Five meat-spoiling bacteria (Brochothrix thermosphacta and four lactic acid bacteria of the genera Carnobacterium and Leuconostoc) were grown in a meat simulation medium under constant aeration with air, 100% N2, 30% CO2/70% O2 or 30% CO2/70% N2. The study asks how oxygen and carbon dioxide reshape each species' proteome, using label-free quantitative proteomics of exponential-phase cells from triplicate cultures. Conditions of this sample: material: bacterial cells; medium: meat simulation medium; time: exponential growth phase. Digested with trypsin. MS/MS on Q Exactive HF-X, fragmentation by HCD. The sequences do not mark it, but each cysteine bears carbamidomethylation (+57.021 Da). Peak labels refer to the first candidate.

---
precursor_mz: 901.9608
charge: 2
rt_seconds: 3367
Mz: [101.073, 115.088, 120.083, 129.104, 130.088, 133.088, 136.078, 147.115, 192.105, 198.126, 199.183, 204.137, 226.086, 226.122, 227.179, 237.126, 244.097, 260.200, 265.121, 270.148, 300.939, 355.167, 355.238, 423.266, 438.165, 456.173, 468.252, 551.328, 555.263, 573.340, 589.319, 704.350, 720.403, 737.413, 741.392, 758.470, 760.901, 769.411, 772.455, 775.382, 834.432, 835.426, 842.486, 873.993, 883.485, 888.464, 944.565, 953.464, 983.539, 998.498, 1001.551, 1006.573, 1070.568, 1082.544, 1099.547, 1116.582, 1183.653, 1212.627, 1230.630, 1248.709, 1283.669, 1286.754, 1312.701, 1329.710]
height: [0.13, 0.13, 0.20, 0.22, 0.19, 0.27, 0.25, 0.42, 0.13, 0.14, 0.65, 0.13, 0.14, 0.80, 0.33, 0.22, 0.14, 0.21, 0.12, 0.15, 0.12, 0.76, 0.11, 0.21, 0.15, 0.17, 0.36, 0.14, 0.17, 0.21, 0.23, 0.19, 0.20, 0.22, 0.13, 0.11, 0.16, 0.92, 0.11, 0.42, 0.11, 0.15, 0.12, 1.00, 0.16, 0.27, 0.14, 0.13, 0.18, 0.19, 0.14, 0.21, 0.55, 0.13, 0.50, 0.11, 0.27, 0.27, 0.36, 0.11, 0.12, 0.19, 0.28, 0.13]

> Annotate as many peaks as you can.
* 147.115 = y1
* 260.200 = y2
* 720.403 = y6
* 835.426 = y7
* 998.498 = y8
* 1099.547 = y9
* 1212.627 = y10
* 1283.669 = y11
* 741.392 = y13^2+
* 129.104 = y1-18
* 130.088 = y1-17
* 120.083 = F immonium
* 136.078 = Y immonium

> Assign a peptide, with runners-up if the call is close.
{"FSSPTAITYDFPDTLK": "99%"}